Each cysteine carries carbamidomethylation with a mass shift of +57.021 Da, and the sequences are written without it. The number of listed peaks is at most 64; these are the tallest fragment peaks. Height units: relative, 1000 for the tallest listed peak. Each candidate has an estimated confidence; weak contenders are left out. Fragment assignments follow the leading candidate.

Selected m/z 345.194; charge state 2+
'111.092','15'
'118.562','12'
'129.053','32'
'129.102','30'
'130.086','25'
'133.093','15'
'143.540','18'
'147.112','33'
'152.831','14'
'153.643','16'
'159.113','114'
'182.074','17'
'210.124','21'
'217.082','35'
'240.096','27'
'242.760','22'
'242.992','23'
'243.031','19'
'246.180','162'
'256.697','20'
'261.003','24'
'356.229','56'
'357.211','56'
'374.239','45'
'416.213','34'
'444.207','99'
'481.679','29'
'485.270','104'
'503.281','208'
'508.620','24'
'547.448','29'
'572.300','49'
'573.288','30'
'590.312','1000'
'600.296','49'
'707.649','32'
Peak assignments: 129.102 -> y1-H2O | 130.086 -> y1-NH3 | 147.112 -> y1 | 159.113 -> a2 | 217.082 -> internal SE | 246.180 -> y2 | 356.229 -> y3-H2O | 357.211 -> y3-NH3 | 374.239 -> y3 | 416.213 -> a4 | 444.207 -> b4 | 485.270 -> y4-H2O | 503.281 -> y4 | 572.300 -> y5-H2O | 573.288 -> y5-NH3 | 590.312 -> y5
Top candidate: VSEQVK, 0.99
PTMs: none
Chemical formula: C29H52N8O11
Bonds covered: 5 of 5
Species: Homo sapiens

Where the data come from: In terms of species, the sample is from Homo sapiens. Cleaved with trypsin. Fragmentation by HCD.